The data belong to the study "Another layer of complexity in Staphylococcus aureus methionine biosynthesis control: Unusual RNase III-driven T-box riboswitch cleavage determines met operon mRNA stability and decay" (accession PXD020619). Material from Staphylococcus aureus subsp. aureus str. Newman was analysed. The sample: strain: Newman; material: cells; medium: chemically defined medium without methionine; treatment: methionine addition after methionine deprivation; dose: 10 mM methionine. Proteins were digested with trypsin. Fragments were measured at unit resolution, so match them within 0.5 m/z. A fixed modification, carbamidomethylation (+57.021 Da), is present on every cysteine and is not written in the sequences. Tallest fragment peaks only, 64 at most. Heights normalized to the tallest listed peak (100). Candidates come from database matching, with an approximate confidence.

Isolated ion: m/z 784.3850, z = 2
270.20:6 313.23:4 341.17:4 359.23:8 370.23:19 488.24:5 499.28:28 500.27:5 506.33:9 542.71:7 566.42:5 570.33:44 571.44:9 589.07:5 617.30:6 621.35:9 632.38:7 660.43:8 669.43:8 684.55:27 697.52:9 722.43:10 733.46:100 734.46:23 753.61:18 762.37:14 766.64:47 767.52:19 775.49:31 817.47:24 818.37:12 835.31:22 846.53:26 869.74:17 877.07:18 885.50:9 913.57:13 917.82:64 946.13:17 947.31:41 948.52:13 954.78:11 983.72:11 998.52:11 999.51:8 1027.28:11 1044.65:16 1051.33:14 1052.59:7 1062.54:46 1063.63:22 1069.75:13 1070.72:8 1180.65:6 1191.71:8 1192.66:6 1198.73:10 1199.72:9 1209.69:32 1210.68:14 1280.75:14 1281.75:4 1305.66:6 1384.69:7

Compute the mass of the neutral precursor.
M = (m/z − 1.00728) × 2 = 1566.755 Da.

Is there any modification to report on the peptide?
Yes, it bears a heavy SILAC label on R14.

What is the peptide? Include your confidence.
SSLAFDTIYAEGQR(+10.01)
Assignment confidence: 99%
Could also be: none

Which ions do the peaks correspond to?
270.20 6 b_3-H2O+
313.23 4 y_2+
341.17 4 b_4-H2O+
359.23 8 b_4+
370.23 19 y_3+
488.24 5 b_5-H2O+
499.28 28 y_4+
500.27 5 y_4+ isotope
506.33 9 b_5+
542.71 7 ?
566.42 5 ?
570.33 44 y_5+
571.44 9 y_5+ isotope
589.07 5 ?
617.30 6 ?
621.35 9 b_6+
632.38 7 ?
660.43 8 ?
669.43 8 ?
684.55 27 ?
697.52 9 y_12++
722.43 10 b_7+
733.46 100 y_6+
734.46 23 y_6+ isotope
753.61 18 ?
762.37 14 ?
766.64 47 ?
767.52 19 ?
775.49 31 prec-H2O++
817.47 24 b_8-H2O+
818.37 12 b_8-H2O+ isotope
835.31 22 b_8+
846.53 26 y_7+
869.74 17 ?
877.07 18 ?
885.50 9 ?
913.57 13 ?
917.82 64 ?
946.13 17 ?
947.31 41 y_8+
948.52 13 ?
954.78 11 ?
983.72 11 ?
998.52 11 b_9+
999.51 8 b_9+ isotope
1027.28 11 ?
1044.65 16 ?
1051.33 14 ?
1052.59 7 b_10-NH3+
1062.54 46 y_9+
1063.63 22 y_9+ isotope
1069.75 13 b_10+
1070.72 8 b_10+ isotope
1180.65 6 b_11-H2O+
1191.71 8 ?
1192.66 6 ?
1198.73 10 b_11+
1199.72 9 b_11+ isotope
1209.69 32 y_10+
1210.68 14 y_10+ isotope
1280.75 14 y_11+
1281.75 4 y_11+ isotope
1305.66 6 ?
1384.69 7 ?

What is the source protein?
UvrABC system protein A (uvrA, P63382), residues 40 to 53.

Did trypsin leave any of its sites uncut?
No missed sites.

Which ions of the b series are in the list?
b4, b5, b6, b7, b8, b9, b10 and b11.

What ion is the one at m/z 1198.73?
You are looking at b_11+ at m/z 1198.73, which corresponds to the first 11 residues (SSLAFDTIYAE), charge 1+.